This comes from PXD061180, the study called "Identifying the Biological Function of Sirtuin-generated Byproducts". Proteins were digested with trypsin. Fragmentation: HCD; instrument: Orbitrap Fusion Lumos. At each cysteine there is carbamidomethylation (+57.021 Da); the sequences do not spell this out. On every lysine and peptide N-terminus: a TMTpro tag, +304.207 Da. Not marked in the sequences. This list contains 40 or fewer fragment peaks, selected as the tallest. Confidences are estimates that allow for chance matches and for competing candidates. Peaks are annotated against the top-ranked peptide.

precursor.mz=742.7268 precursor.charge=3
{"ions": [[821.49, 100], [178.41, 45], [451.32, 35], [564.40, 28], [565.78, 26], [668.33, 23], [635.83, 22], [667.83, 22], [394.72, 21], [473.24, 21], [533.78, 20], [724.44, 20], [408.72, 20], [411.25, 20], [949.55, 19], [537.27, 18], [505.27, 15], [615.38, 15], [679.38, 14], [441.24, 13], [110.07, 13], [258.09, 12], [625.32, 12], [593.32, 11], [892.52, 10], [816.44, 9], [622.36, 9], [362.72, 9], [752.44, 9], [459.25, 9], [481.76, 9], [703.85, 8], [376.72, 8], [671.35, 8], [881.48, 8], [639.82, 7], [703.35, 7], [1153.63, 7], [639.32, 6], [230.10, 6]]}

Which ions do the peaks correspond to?
110.07 [H immonium], 230.10 [int. PC-CO], 258.09 [int. PC], 362.72 [y(3)^2+], 408.72 [b(5)^2+], 411.25 [y(4)^2+], 451.32 [y(1)], 473.24 [b(6)^2+], 537.27 [b(7)^2+], 564.40 [y(2)], 565.78 [b(8)^2+], 615.38 [b(4)-CH4SO], 622.36 [b(3)], 639.32 [b(9)^2+], 639.82 [b(9)^2+ isotope], 667.83 [b(10)^2+], 668.33 [b(10)^2+ isotope], 679.38 [b(4)], 703.35 [b(11)^2+], 703.85 [b(11)^2+ isotope], 724.44 [y(3)], 752.44 [b(5)-CH4SO], 816.44 [b(5)], 821.49 [y(4)], 881.48 [b(6)-CH4SO], 892.52 [y(5)], 949.55 [y(6)], 1153.63 [y(8)]

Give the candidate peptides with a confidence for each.
M[+15.9949]GLGHEQGFGAPCLK - 0.99